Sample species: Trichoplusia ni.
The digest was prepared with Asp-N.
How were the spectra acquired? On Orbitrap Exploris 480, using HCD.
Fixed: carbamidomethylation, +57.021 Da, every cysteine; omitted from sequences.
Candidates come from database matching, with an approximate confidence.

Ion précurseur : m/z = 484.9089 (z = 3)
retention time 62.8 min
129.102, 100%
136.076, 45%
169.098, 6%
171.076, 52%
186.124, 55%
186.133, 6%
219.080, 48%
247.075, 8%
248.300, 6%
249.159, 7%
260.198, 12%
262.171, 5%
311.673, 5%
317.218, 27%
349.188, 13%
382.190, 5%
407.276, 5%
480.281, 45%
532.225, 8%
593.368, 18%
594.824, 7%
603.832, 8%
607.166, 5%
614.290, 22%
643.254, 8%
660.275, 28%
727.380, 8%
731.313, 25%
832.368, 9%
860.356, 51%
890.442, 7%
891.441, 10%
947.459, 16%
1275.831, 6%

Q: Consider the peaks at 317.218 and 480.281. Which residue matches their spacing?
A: The match is tyrosine (Y): gap 163.063, residue mass 163.063.

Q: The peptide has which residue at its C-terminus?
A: Leucine or isoleucine, written L/I.

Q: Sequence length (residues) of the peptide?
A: Peptide length = 12 residues.

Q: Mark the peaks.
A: 260.198 = y2 | 317.218 = y3 | 480.281 = y4 | 593.368 = y5 | 603.832 = y10++ | 247.075 = b2 | 660.275 = b5 | 731.313 = b6 | 860.356 = b7 | 594.824 = y10-H2O++ | 643.254 = b5-NH3 | 219.080 = a2 | 186.124 = internal-GK | 349.188 = internal-YGK | 136.076 = imm Y

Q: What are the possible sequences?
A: DMERQAEIYGKL [very strong, 99%]